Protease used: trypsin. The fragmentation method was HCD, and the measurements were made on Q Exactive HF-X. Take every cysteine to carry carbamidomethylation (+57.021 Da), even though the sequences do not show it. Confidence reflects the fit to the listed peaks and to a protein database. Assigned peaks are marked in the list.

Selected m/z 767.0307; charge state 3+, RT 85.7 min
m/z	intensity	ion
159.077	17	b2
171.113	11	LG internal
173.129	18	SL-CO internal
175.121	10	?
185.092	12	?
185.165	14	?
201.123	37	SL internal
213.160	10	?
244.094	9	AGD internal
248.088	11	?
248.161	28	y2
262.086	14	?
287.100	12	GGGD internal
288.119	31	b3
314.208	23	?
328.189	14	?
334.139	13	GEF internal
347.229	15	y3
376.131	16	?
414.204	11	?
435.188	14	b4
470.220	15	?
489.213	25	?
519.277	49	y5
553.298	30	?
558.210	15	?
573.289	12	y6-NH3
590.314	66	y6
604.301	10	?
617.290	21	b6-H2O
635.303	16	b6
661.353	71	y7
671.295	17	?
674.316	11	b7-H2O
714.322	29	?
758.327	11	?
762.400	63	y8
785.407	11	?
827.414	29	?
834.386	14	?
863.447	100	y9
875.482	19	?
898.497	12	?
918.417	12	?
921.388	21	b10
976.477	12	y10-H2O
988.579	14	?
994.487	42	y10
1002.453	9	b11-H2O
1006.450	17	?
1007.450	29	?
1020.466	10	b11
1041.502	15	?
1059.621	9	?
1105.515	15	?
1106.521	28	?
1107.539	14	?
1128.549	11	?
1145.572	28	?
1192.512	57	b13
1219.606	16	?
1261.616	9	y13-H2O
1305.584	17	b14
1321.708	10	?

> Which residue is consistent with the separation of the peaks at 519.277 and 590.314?
The two peaks differ by 71.037; this matches alanine (A), residue mass 71.037.

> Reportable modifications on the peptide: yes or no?
Modifications to report: none.

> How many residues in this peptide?
Its length is 24 residues.

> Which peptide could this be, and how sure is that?
TGEFSLGGGDVGDLMTTAAGDVTK (firm, 99%)

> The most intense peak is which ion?
m/z 863.447, ion y9, the last 9 residues (TTAAGDVTK), charge 1+.

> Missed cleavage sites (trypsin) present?
No missed sites.